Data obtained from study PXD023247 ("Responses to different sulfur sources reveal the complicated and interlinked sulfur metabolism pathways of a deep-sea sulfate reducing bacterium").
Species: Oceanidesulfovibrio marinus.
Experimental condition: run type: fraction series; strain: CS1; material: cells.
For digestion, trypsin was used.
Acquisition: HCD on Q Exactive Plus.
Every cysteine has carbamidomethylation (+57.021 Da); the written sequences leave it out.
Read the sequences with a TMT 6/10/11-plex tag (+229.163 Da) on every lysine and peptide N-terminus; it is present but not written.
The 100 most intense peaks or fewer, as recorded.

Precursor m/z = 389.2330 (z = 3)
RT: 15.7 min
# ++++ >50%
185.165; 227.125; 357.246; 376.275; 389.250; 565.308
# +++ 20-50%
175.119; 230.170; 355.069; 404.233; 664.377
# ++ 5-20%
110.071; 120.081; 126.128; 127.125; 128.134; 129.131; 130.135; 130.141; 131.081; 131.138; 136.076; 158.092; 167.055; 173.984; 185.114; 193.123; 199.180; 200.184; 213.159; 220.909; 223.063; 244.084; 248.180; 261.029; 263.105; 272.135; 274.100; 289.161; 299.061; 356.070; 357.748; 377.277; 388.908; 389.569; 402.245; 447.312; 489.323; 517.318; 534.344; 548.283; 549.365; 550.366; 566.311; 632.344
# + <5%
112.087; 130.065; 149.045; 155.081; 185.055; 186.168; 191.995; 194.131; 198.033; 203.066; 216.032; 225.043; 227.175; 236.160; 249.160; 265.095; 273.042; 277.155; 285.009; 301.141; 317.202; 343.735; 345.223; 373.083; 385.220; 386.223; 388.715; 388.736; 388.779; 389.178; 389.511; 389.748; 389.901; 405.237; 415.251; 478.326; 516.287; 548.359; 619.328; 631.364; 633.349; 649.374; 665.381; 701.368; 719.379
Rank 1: SSIDSAK (99%)
Modifications: only the fixed ones
Monoisotopic mass: 1164.6756 Da
Precursor error: +1.3 ppm
Cleavages seen: 6 of 6
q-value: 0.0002
From protein: Universal stress protein (DQK91_15740, A0A6P1ZDY6)
Residues: 15-21
Residues whose order the peaks leave open: none
Ion assignments: 126.128 is reporter ion, 127.125 is reporter ion, 128.134 is reporter ion, 129.131 is reporter ion, 130.135 is reporter ion, 130.141 is reporter ion, 131.138 is reporter ion, 230.170 is intact tag, 317.202 is b1+, 376.275 is y1+, 377.277 is y1+ 13C, 386.223 is b2-H2O+, 404.233 is b2+, 405.237 is b2+ 13C, 447.312 is y2+, 489.323 is a3+, 517.318 is b3+, 534.344 is y3+, 631.364 is y4-H2O+, 632.344 is b4+, 633.349 is b4+ 13C, 649.374 is y4+, 701.368 is b5-H2O+, 719.379 is b5+